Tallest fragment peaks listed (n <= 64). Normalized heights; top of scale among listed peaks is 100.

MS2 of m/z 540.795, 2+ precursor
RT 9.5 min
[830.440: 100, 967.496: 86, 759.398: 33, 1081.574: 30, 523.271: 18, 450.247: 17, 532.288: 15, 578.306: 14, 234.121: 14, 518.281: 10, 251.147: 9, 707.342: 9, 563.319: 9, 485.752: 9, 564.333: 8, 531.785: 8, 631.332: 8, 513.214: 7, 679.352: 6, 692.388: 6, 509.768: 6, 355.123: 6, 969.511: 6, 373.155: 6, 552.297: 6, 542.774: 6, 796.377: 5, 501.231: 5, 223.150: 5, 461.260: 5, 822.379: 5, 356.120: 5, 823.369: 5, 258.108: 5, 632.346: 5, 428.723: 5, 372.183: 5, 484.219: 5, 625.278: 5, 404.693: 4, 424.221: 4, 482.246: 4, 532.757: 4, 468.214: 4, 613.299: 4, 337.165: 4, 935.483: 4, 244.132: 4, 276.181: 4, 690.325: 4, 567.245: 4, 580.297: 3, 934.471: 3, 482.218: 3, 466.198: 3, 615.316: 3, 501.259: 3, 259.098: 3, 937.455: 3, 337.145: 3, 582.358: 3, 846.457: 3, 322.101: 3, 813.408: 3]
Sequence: IHAQIQENK
Match confidence: almost certain
Molecular formula: C46H77N15O15 | Calculated monoisotopic mass: 1079.5724 Da | Backbone bonds with an ion: 6 of 8 | Source protein: Membrane protein insertase YidC (yidC, A0A1M5NUQ2) | Organism: Flavobacterium johnsoniae | Residues whose order the peaks leave open: Q6-N8
Annotated peaks:
244.132  y(2)-17
251.147  b(2)
258.108  int. QE
372.183  y(3)-18
450.247  b(4)
501.231  y(4)-17
531.785  prec-18^2
532.288  prec-17^2
563.319  b(5)
631.332  y(5)
759.398  y(6)
813.408  y(7)-17
830.440  y(7)
934.471  b(8)
967.496  y(8)

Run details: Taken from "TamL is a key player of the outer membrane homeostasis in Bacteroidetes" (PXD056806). The sample was sourced from Flavobacterium johnsoniae. Digestion enzyme: trypsin. Mass spectrometer: timsTOF Pro.